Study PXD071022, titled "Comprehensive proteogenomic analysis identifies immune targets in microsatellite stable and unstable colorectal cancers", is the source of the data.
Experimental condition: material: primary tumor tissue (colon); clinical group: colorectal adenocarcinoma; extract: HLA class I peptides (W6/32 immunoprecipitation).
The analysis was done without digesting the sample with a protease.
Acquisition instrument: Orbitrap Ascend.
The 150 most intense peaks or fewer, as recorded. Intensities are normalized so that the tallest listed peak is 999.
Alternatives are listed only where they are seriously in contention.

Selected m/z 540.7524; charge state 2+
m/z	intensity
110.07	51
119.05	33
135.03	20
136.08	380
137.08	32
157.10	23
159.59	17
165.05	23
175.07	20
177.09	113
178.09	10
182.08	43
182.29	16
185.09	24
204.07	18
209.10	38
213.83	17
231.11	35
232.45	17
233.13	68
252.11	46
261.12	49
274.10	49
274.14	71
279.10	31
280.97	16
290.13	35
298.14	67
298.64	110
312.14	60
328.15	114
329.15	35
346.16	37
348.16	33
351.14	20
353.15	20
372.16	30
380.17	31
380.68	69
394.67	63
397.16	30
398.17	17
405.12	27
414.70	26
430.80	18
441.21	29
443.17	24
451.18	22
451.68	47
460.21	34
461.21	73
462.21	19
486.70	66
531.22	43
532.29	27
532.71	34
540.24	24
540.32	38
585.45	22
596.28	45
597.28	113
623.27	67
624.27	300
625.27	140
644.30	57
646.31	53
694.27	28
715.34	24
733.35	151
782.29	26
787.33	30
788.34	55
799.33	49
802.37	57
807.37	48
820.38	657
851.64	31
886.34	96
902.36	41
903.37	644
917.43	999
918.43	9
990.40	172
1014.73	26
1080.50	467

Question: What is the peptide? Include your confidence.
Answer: YPSSTRDPSA
Estimated probability: 99%

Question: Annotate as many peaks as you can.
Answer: {"136.08": "immonium Y", "137.08": "immonium Y M+1", "157.10": "int PS-CO", "175.07": "int SS", "177.09": "y2", "178.09": "y2 M+1", "185.09": "int PS", "233.13": "a2", "261.12": "b2", "274.14": "y3", "348.16": "b3", "644.30": "int PSSTRD", "646.31": "y6", "715.34": "y7-H2O", "733.35": "y7", "802.37": "y8-H2O", "807.37": "b7", "820.38": "y8", "917.43": "y9", "918.43": "y9 M+1", "1080.50": "precursor"}

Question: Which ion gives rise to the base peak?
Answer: The signal at m/z 917.43 corresponds to y9, namely the last 9 residues (PSSTRDPSA), charge 1+.